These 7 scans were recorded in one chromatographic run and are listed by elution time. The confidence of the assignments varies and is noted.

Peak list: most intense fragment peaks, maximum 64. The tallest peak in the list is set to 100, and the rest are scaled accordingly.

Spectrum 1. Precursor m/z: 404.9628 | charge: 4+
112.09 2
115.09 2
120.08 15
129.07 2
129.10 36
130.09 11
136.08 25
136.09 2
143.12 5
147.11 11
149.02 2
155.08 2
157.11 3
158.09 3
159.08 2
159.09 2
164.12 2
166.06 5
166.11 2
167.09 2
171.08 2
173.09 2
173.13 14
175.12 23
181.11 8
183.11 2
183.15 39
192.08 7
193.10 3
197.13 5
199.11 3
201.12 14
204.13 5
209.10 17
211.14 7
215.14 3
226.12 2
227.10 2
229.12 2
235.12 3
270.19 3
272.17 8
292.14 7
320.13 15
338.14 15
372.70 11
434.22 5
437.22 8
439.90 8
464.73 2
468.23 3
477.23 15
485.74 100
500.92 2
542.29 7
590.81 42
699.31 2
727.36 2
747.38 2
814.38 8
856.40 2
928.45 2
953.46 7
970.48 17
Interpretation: VEAHPIPEH[+15.9949]YRPR
Confidence: 70%
Runners-up: another sequence or form (prob. 30%)
What each peak is: 112.09 [imm(R-NH3)], 136.08 [imm(Y)], 157.11 [y1-H2O], 158.09 [y1-NH3], 175.12 [y1], 181.11 [AH-CO internal], 183.15 [PI-CO internal], 199.11 [PE-CO internal], 201.12 [a2], 209.10 [AH internal], 211.14 [PI internal], 227.10 [PE internal], 229.12 [b2], 235.12 [HP internal], 272.17 [y2], 320.13 [EAH-H2O internal], 338.14 [EAH internal], 372.70 [y5++], 437.22 [b4], 439.90 [y10+++], 477.23 [y7-NH3++], 485.74 [y7++], 542.29 [y8++], 590.81 [y9++], 727.36 [y5-NH3], 856.40 [y6-NH3], 953.46 [y7-NH3], 970.48 [y7]

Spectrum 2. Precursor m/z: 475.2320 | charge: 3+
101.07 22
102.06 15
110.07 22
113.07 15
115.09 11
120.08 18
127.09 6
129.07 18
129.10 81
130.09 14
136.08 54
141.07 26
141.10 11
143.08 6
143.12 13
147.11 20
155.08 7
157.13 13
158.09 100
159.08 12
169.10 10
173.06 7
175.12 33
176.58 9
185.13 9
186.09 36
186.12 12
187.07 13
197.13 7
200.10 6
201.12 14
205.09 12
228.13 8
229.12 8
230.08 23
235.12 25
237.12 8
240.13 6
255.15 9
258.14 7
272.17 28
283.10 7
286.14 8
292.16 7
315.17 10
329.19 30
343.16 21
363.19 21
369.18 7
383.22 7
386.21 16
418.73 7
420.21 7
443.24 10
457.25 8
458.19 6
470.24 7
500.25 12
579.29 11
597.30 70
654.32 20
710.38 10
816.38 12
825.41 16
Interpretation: [+57.0215]-GAADGGLDIPHSEK
Confidence: 45%
Runners-up: GAAD[+57.0215]GGLDIPHSEK (prob. 20%); another sequence or form (prob. 35%)
What each peak is (best match): 102.06 [imm(E)], 110.07 [imm(H)], 129.10 [y1-H2O], 130.09 [y1-NH3], 147.11 [y1], 158.09 [a2], 186.09 [b2], 228.13 [GGL internal], 230.08 [DGG internal], 258.14 [y2-H2O], 286.14 [GLD internal], 343.16 [DGGL internal], 363.19 [y3], 500.25 [y4], 579.29 [y5-H2O], 597.30 [y5], 710.38 [y6], 825.41 [y7]

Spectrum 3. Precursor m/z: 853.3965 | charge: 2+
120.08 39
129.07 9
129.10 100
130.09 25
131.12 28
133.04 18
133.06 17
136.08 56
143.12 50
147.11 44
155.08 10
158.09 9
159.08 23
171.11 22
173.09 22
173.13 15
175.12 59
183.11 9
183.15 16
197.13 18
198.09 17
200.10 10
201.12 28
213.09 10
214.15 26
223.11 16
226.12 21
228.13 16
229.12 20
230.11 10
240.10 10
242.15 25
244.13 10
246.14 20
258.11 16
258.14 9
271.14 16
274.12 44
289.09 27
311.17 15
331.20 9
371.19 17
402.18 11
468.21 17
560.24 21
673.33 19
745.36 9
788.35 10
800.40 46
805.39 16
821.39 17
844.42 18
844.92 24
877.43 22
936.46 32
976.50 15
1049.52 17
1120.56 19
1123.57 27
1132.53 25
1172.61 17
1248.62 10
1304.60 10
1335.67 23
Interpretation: LC[+57.0215]QAAEDLKC[+57.0215]N[+0.9840]GVLN
Confidence: 70%
Runners-up: another sequence or form (prob. 30%)
What each peak is: 133.04 [imm(C(cam))], 133.06 [y1], 228.13 [y2-H2O], 229.12 [y2-NH3], 246.14 [y2], 274.12 [b2], 402.18 [b3], 788.35 [y7-NH3], 805.39 [y7], 1304.60 [y12]

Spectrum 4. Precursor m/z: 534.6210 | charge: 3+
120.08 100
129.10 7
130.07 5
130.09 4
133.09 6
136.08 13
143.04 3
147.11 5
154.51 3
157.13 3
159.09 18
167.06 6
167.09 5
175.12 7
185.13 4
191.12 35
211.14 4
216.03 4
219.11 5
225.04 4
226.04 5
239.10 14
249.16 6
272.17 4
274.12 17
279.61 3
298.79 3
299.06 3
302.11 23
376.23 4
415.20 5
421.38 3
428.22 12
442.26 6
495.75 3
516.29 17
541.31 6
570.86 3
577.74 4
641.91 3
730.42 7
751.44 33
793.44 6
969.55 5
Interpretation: AFDWLAFPLLH[+57.0215]SK
Confidence: 75%
Runners-up: another sequence or form (prob. 25%)
What each peak is: 120.08 [imm(F)], 129.10 [y1-H2O], 130.09 [y1-NH3], 147.11 [y1], 157.13 [LA-CO internal], 159.09 [imm(W)], 185.13 [LA internal], 191.12 [a2], 211.14 [PL internal], 219.11 [b2], 274.12 [DW-CO internal], 302.11 [DW internal], 376.23 [y6++], 415.20 [DWL internal], 428.22 [y3], 541.31 [y4], 751.44 [y6], 969.55 [y8]

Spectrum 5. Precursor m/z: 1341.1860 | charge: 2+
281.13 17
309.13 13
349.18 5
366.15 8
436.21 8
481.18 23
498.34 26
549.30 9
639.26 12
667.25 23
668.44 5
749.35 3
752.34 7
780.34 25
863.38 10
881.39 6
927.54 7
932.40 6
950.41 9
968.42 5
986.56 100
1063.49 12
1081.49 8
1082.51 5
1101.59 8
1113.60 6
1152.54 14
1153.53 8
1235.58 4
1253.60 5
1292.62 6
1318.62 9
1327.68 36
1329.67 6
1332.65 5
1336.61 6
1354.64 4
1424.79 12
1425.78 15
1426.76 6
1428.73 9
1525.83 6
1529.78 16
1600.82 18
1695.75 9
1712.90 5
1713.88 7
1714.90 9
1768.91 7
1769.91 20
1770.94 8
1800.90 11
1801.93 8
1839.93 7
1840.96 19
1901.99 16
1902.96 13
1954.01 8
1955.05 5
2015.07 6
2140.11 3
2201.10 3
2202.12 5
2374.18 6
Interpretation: unknown

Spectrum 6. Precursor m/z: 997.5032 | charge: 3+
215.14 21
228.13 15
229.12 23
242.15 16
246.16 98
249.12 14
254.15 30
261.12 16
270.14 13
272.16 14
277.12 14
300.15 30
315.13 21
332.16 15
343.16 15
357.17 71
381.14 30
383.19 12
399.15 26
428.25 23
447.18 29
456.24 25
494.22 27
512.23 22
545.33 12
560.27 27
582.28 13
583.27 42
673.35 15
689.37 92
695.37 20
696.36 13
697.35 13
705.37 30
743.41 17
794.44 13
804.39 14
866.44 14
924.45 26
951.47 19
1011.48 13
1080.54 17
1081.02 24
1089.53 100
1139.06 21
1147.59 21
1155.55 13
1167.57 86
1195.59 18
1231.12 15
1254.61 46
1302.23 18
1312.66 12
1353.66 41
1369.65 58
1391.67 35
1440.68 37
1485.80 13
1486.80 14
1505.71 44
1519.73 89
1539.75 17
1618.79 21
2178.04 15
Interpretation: QGETLALVPYADLINHSPFSQAYIDAR with an M+1 precursor
Confidence: 90%
Runners-up: none
What each peak is: 215.14 [TL internal], 228.13 [IN internal], 229.12 [DL internal], 246.16 [y2], 261.12 [PY internal], 300.15 [ADL internal], 315.13 [b3], 332.16 [PYA internal], 399.15 [b4-NH3], 447.18 [PYAD internal], 456.24 [DLIN internal], 512.23 [b5-NH3], 560.27 [PYADL internal], 582.28 [b6-H2O], 583.27 [b6-NH3], 673.35 [PYADLI internal], 695.37 [b7-H2O], 696.36 [b7-NH3], 794.44 [b8-H2O], 866.44 [y15++], 1080.54 [y19-H2O++], 1081.02 [y19-NH3++], 1089.53 [y19++], 1139.06 [y20++], 1167.57 [y10], 1195.59 [y21++], 1231.12 [y22++], 1254.61 [y11], 1391.67 [y12], 1505.71 [y13], 1618.79 [y14], 2178.04 [y19]

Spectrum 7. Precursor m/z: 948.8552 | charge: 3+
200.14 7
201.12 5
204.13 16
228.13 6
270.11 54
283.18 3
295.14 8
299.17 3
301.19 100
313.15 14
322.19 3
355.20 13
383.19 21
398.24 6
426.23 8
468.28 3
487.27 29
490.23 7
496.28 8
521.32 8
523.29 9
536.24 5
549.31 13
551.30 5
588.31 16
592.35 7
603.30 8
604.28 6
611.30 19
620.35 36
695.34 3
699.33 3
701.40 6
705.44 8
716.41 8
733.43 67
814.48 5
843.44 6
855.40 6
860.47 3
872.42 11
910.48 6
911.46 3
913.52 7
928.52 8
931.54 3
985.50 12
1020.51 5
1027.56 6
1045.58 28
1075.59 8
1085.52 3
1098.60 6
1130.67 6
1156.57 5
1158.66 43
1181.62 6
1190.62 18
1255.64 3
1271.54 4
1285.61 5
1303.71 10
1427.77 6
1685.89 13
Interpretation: LANLHALPTNLPGDLLDFNLLTWPGK with an M+1 precursor
Confidence: 99%
Runners-up: none
What each peak is: 200.14 [NL-CO internal], 204.13 [y2], 228.13 [NL internal], 270.11 [PGD internal], 283.18 [y3-H2O], 295.14 [PTN-H2O internal], 299.17 [b3], 301.19 [y3], 313.15 [PTN internal], 322.19 [LHA internal], 383.19 [LPGD internal], 426.23 [LPTN internal], 487.27 [y4], 490.23 [LDFN internal], 496.28 [PGDLL internal], 521.32 [a5], 523.29 [b10++], 549.31 [b5], 588.31 [y5], 592.35 [a6], 611.30 [PGDLLD internal], 620.35 [b6], 701.40 [y6], 705.44 [a7], 716.41 [b7-NH3], 733.43 [b7], 814.48 [y7], 843.44 [y15++], 913.52 [b9-H2O], 928.52 [y8], 931.54 [b9], 1027.56 [b10-H2O], 1045.58 [b10], 1075.59 [y9], 1130.67 [a11], 1158.66 [b11], 1190.62 [y10], 1303.71 [y11], 1427.77 [b14], 1685.89 [y15]

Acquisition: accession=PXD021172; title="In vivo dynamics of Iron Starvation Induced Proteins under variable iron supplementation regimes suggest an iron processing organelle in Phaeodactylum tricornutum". Species sampled: Phaeodactylum tricornutum. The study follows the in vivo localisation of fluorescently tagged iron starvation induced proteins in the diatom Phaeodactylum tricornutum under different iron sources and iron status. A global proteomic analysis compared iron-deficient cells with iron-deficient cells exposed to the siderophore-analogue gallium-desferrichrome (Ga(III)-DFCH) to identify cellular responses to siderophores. The sample: material: cells. Cleaved with trypsin. Acquired on Q Exactive Plus.